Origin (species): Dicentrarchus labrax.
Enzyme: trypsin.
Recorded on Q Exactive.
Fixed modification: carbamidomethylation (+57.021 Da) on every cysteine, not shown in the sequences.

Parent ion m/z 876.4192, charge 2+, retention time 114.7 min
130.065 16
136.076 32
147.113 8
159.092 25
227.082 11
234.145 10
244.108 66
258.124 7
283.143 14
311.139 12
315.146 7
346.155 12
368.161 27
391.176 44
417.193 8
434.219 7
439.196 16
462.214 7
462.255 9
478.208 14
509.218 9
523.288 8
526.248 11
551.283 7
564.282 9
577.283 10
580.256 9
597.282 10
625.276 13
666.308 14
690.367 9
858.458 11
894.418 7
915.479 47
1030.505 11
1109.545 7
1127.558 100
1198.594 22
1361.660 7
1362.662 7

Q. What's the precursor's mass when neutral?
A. 1750.824 Da, found by subtracting 1.00728 from the m/z and multiplying the difference by 2.

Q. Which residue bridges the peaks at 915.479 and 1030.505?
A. A residue mass of 115.027, that of aspartate (D), matches the observed gap of 115.026.

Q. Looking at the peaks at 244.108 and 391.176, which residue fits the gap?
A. The observed gap, 147.068, agrees with the residue mass of phenylalanine (F), 147.068.

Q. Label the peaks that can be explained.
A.
147.113  y1 +K
234.145  y2 +S
462.255  y4 +EV
577.283  y5 +D
690.367  y6 +L
858.458  y8 +PA
915.479  y9 +G
1030.505  y10 +D
1127.558  y11 +P
564.282  y11^2
1198.594  y12 +A
1361.660  y13 +Y
244.108  b2 +WG
391.176  b3 +F
625.276  b5 +YA
1109.545  y11-H2O
597.282  a5
283.143  int FY-CO
311.139  int FY
368.161  int GFY
439.196  int GFYA
526.248  int PALDE
551.283  int PDGPAL
136.076  imm Y
159.092  imm W
1362.662  y13 isotope

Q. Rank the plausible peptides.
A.
  WGFYAPDGPALDEVSK 0.99

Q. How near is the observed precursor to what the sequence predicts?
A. The theoretical m/z is 876.4174, which gives an error of +2.1 ppm.

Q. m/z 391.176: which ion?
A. The peak at m/z 391.176 belongs to b3, i.e. the first 3 residues (WGF), charge 1+.

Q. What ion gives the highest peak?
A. Ion: y11. m/z: 1127.558. Corresponds to the last 11 residues (PDGPALDEVSK), charge 1+.

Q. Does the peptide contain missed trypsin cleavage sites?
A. There are none.